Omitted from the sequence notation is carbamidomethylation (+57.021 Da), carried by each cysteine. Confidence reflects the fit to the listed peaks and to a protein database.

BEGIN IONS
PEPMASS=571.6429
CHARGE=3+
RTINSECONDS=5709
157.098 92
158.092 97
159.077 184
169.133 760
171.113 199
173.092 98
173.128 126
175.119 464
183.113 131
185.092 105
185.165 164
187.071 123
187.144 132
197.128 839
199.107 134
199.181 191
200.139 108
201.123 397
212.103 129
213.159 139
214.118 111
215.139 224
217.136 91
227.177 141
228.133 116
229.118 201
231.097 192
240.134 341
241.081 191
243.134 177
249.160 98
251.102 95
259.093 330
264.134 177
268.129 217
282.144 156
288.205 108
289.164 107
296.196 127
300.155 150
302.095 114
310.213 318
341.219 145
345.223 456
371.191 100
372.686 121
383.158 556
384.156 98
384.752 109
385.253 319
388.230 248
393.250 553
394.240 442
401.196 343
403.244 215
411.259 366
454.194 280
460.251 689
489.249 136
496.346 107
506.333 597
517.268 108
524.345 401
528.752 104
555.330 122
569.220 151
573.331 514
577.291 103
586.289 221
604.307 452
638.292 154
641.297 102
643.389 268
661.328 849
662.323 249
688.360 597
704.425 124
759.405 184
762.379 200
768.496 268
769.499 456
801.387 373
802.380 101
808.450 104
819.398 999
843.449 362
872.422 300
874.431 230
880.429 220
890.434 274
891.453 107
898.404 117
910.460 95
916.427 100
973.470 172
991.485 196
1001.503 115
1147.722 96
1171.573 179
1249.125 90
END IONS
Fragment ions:
175.119  y1 +R
289.164  y2 +N
388.230  y3 +V
517.268  y4 +E
604.307  y5 +S
661.328  y6 +G
762.379  y7 +T
819.398  y8 +G
890.434  y9 +A
991.485  y10 +T
808.450  y16++
197.128  b2 +PV
310.213  b3 +I
411.259  b4 +T
524.345  b5 +I
158.092  y1-NH3
586.289  y5-H2O
372.686  y7-H2O++
801.387  y8-H2O
802.380  y8-NH3
401.196  y8-H2O++
872.422  y9-H2O
973.470  y10-H2O
1171.573  y12-H2O
393.250  b4-H2O
506.333  b5-H2O
704.425  b7-H2O
169.133  a2
159.077  int(GT)
171.113  int(PT-CO)
173.092  int(TA)
185.165  int(VI-CO)
187.144  int(IT-CO)
199.107  int(PT)
201.123  int(EV-CO)
213.159  int(VI)
214.118  int(VN)
215.139  int(IT)
229.118  int(EV)
282.144  int(PTT-H2O)
300.155  int(PTT)
371.191  int(PTTA)
Likeliest peptide: PVITIPTTAGTGSEVNR - confident
Molecular formula: C73H125N21O26
Monoisotopic mass: 1711.9105 Da
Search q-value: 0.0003
Species: Aquifex aeolicus
Stretches of unproven order: P6-T7

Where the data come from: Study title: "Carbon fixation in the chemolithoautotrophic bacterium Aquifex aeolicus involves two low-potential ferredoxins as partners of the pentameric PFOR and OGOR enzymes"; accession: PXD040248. Sample origin: Aquifex aeolicus. Recorded for this sample: strain: VF5; material: cells; medium: SME mineral medium with thiosulfate under H2/CO2; time: late exponential phase; extract: total protein extract (5% SDS), S-Trap digestion. Proteins were subjected to digestion with trypsin. MS instrument: Q Exactive | fragmentation: HCD.